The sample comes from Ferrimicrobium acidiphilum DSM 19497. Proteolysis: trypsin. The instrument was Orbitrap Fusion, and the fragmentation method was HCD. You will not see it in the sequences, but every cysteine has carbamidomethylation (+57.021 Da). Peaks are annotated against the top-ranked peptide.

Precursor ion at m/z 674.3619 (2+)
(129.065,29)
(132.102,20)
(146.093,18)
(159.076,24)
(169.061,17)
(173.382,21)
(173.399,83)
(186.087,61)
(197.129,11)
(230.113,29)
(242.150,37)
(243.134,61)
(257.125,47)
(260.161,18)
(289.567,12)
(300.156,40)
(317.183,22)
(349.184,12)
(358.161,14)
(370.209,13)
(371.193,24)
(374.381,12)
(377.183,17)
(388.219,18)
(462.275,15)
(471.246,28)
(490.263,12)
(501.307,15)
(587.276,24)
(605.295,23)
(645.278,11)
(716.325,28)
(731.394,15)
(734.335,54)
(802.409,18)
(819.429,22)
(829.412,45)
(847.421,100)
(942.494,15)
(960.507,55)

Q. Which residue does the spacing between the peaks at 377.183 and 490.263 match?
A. Taking the difference yields 113.080, in agreement with leucine or isoleucine (L/I), residue mass 113.084.

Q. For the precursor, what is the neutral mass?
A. The m/z less the proton mass (1.00728), all multiplied by 2, is 1346.709 Da.

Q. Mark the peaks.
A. y1 (132.102) | y2 (260.161) | y3 (317.183) | y4 (388.219) | y5 (501.307) | b2 (159.076) | b3 (230.113) | b4 (377.183) | b5 (490.263) | b6 (605.295) | b7 (734.335) | b8 (847.421) | b9 (960.507) | y2-H2O (242.150) | y2-NH3 (243.134) | y3-NH3 (300.156) | y4-H2O (370.209) | y4-NH3 (371.193) | b6-H2O (587.276) | b7-H2O (716.325) | b8-H2O (829.412) | b9-H2O (942.494) | a5 (462.275) | a8 (819.429) | GA internal (129.065) | GQ internal (186.087) | AGQ internal (257.125) | LDE internal (358.161) | LDEL internal (471.246)

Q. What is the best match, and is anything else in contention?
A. TGAFLDELIAGQL
Confidence: 99%

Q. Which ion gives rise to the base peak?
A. That's b8 at m/z 847.421, in other words the first 8 residues (TGAFLDEL), charge 1+.